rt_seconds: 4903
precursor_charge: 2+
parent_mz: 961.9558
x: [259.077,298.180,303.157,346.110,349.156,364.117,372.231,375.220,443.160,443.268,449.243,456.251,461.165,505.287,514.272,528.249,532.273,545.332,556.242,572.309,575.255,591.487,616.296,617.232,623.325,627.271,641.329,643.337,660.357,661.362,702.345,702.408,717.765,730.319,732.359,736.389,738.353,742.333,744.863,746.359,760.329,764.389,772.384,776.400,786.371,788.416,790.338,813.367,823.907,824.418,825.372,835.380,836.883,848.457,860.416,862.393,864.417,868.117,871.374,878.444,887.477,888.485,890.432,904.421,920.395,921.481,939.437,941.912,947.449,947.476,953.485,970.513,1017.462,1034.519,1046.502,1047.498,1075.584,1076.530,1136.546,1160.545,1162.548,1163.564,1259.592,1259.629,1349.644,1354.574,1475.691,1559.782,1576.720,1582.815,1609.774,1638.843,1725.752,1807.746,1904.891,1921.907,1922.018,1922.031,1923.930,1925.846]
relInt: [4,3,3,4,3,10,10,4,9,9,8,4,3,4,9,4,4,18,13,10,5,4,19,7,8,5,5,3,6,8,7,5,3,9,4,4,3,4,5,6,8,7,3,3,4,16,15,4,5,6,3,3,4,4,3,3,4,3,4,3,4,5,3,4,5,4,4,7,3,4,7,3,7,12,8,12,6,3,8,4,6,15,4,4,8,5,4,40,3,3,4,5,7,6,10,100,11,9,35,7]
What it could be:
  EM[+15.9949]SPLWEM[+15.9949]VQDGIDLK | high
Modifications: oxidation on M2 and oxidation on M8 | Formula: C83H131N19O29S2 | Theoretical neutral mass: 1921.8802 Da | Precursor mass error: +8.8 ppm | Bonds covered: 11 of 15 | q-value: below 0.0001 | Source protein: Cysteine desulfurase (NFS1, Q9Y697) | Protein positions: 435-450 | Taxon: Homo sapiens
Fragment assignments: 259.077 b2-H2O, 346.110 b3-H2O, 364.117 b3, 375.220 y3, 443.160 b4-H2O, 461.165 b4, 545.332 y5, 556.242 b5-H2O, 643.337 y6-NH3, 660.357 y6, 742.333 b6-H2O, 760.329 b6, 788.416 y7, 823.907 y14^2, 871.374 b7-H2O, 887.477 y8, 1034.519 y9, 1163.564 y10, 1349.644 y11, 1559.782 y13, 1582.815 y14-CH4SO

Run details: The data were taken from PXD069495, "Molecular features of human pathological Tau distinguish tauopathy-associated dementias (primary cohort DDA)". The sample is from Homo sapiens. Pathological Tau was isolated from post-mortem brains of people with different tauopathies (Alzheimer disease, familial AD, chronic traumatic encephalopathy, corticobasal degeneration, Pick's disease, progressive supranuclear palsy, dementia with Lewy bodies) and healthy controls to map disease-specific post-translational modifications. This subset holds data-dependent acquisition runs of sarkosyl-insoluble Tau fractions from Alzheimer disease and chronic traumatic encephalopathy cases. Sample details: material: cerebral cortex; clinical group: chronic traumatic encephalopathy; extract: sarkosyl-insoluble fraction. The peptides result from digestion with trypsin. MS/MS acquired on timsTOF Pro.